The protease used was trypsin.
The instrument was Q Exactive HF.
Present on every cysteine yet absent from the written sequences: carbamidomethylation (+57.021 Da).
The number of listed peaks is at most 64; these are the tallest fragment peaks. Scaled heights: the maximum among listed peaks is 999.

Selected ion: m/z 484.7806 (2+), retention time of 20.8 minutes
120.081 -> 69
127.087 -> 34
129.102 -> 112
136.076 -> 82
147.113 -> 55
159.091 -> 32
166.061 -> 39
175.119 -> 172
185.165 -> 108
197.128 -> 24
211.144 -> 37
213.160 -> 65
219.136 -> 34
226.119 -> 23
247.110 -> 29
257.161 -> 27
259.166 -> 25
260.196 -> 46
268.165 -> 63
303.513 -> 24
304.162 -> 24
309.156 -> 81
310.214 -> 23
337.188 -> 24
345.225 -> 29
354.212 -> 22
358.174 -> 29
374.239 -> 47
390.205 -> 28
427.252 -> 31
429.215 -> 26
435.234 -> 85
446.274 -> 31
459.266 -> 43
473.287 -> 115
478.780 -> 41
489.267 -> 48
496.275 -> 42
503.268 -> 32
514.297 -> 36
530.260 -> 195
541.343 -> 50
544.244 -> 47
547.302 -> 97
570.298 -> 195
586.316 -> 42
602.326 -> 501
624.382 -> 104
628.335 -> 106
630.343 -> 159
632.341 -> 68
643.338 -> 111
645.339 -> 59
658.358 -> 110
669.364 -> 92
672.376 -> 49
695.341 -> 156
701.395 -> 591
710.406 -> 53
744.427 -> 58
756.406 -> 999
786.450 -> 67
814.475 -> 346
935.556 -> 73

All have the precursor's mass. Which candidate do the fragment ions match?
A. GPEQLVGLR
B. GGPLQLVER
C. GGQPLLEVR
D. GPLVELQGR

GPLVELQGR (D). Matched b and y ions by option: 3 for A, 2 for B, 1 for C and 7 for D.

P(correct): 0.95
Fragment annotation:
127.09 → a2
175.12 → y1
268.17 → b3
310.21 → int(PLV)
473.29 → y4
496.28 → b5
602.33 → y5
701.40 → y6
814.48 → y7